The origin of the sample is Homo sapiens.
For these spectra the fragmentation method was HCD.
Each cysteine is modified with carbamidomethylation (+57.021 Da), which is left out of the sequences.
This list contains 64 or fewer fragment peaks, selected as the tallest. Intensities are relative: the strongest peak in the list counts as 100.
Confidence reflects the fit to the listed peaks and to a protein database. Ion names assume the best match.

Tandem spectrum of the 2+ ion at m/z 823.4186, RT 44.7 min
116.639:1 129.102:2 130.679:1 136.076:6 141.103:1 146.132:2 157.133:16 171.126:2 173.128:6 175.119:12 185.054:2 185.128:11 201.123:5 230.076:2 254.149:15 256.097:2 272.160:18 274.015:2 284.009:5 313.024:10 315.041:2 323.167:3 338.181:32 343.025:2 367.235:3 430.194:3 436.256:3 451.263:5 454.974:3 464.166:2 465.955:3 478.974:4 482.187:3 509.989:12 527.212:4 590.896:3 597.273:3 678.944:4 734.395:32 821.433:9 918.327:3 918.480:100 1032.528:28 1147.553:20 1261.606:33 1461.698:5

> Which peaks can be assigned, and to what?
y1+ = 175.119, y2+ = 338.181, y3+ = 451.263, y5+ = 734.395, y6+ = 821.433, y7+ = 918.480, y8+ = 1032.528, y9+ = 1147.553, y10+ = 1261.606, y12+ = 1461.698, b2+ = 185.128, b3+ = 272.160, b3-H2O+ = 254.149, b4-H2O+ = 367.235, a2+ = 157.133, internal LS-CO = 173.128, internal LS = 201.123, internal ND = 230.076, internal SLND = 430.194, immonium Y = 136.076

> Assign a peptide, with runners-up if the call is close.
ALSLNDNPSPWIYR (prob. 99%)